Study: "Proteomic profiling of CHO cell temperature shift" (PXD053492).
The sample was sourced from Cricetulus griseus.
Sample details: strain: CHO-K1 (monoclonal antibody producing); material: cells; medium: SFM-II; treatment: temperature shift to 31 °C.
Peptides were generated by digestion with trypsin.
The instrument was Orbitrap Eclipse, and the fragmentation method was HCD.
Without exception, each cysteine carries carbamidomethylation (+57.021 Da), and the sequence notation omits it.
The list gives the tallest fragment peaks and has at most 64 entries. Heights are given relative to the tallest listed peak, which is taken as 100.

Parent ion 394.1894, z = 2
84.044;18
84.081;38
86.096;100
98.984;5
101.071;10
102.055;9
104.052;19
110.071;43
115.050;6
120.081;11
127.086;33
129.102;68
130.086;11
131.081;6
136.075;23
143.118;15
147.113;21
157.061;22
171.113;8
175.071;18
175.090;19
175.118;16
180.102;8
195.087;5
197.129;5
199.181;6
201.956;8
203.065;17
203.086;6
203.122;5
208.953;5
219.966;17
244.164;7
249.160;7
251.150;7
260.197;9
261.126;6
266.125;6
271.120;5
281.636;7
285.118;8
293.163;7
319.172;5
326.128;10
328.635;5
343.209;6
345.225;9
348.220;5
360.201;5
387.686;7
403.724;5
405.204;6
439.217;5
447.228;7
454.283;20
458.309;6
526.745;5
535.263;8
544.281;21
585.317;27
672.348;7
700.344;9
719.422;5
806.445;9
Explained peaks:
147.11 → y1
260.20 → y2
454.28 → y4
585.32 → y5
293.16 → y5++
700.34 → y6
203.07 → b2
129.10 → y1-H2O
130.09 → y1-NH3
175.07 → a2
326.13 → internal MGH
84.08 → Imm-K-NH3
86.10 → Imm-L/I
104.05 → Imm-M
110.07 → Imm-H
Interpretation: SDMGHLK
Estimated confidence: 0.98
Formula: C32H54N10O11S
Theoretical neutral mass: 786.3694 Da
Mass error: -6.6 ppm
Cleavages seen: 5 of 6
Organism: Cricetulus griseus
Neutral mass: 786.364 Da
Order taken from the database: G4-H5